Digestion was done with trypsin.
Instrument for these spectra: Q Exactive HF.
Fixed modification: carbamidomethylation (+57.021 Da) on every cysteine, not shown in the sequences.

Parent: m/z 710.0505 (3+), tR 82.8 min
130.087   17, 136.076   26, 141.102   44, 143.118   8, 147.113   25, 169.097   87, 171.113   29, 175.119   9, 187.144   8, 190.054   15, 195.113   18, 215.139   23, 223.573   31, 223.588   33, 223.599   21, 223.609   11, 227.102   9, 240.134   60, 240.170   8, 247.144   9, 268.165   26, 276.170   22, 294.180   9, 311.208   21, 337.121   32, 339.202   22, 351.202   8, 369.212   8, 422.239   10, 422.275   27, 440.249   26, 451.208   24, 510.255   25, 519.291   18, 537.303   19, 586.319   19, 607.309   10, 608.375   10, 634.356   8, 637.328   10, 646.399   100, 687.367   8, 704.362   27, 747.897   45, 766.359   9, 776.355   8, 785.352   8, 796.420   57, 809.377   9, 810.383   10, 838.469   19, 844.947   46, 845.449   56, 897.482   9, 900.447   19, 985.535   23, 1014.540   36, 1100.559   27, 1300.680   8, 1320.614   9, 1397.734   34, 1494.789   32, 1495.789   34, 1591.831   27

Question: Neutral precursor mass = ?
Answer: Evaluating 3 × (m/z − 1.00728) gives 2127.130 Da.

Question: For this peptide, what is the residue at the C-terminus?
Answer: K = lysine.

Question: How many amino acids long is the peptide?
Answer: Its length is 20 residues.

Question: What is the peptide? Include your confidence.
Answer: APAVTPPPPSLDFETSVFKK
ID confidence: fairly high

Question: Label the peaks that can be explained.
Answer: b2 at 169.097; b3 at 240.134; y14^2+ at 796.420; y15^2+ isotope at 845.449; y15^2+ at 844.947; y13^2+ at 747.897; a2 at 141.102; y13 isotope at 1495.789; y12 at 1397.734; y13 at 1494.789; int AV at 171.113; y3 at 422.275; y9 at 1100.559; y14 at 1591.831; int PAV at 268.165; b5 at 440.249; y1 at 147.113; int PPSLD at 510.255; y8 at 985.535; b4 at 339.202; int FK at 276.170; a4 at 311.208; b6 at 537.303; y7 at 838.469; b6-H2O at 519.291; int PP at 195.113; y1-NH3 at 130.087; y5 at 608.375; int PPPSLD at 607.309; b5-H2O at 422.239; b10-H2O at 897.482; int VF at 247.144; int PAVT at 369.212; b7 at 634.356; int AV-CO at 143.118; y11 at 1300.680